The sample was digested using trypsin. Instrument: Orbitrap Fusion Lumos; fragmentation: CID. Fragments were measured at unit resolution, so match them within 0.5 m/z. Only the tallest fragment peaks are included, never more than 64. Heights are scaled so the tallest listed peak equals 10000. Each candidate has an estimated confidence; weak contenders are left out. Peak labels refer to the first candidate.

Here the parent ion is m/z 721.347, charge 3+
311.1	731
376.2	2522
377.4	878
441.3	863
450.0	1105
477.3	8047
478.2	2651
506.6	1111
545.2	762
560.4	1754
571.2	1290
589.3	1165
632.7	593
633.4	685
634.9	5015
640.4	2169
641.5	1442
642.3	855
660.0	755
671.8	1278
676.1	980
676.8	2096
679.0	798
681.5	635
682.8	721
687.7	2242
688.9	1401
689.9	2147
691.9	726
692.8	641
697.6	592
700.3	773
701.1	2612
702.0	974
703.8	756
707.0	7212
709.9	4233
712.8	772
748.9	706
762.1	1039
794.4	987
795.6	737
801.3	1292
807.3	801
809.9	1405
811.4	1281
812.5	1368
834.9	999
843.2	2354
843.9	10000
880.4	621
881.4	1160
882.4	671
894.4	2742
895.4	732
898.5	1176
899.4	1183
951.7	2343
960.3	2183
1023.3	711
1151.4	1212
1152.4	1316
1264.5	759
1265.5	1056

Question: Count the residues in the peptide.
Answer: 18 amino acid residues.

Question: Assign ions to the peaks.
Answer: 477.3 y2; 634.9 y10++; 894.4 b8; 478.2 y2 isotope; 376.2 y1; 843.2 b16++; 960.3 y16++; 640.4 y3; 676.8 b13++; 811.4 y5; 1151.4 b11; 898.5 y6; 881.4 y6-NH3; 506.6 y7++; 450.0 y6++; 762.1 b15++; 794.4 y5-NH3; 377.4 y1 isotope; 807.3 b7; 545.2 b5; 1264.5 b12; 895.4 b8 isotope; 882.4 y6-NH3 isotope; 880.4 y6-H2O; 632.7 b12++

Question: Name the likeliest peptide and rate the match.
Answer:
1. ENPGFDFSGAEISGNYTK(tmt), 0.99

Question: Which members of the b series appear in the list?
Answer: b5, b7, b8, b11, b12, b13, b15 and b16.